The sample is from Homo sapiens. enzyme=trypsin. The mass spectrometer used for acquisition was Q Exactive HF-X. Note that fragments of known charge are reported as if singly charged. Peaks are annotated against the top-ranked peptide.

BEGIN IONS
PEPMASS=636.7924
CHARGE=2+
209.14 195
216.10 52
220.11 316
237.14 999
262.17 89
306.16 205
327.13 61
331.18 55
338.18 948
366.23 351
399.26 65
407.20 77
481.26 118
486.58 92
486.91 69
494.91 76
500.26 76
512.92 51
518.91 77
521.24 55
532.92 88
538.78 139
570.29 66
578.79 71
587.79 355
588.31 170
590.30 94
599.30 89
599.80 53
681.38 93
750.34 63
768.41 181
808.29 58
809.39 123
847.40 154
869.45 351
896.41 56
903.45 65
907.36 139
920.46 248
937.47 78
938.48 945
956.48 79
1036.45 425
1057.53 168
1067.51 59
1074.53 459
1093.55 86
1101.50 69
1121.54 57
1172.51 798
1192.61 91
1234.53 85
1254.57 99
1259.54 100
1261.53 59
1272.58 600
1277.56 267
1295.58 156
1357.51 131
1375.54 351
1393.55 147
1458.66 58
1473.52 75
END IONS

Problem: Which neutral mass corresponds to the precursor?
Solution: 1271.570 Da = 2 × (m/z − 1.00728).

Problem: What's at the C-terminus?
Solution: Lysine (K).

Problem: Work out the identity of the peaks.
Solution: y3 +SQK[Label:2H(4)] 366.23 | y4 +D 481.26 | y6 +SL 681.38 | y7 +S 768.41 | y8 +T 869.45 | y9 +S[Phospho] 1036.45 | b2 +VH 237.14 | b8 907.36 | y2-NH3 262.17 | y9-H3PO4 938.48 | b3-H3PO4 306.16 | b4-H3PO4 407.20 | b8-H3PO4 809.39 | b9-H3PO4 896.41 | a2 209.14 | parent 1272.58

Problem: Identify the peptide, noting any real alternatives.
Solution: VHS[Phospho]TSSLDSQK[Label:2H(4)]
Chance of being right: 0.99

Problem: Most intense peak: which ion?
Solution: m/z 237.14 = b2; the first 2 residues (VH), charge 1+.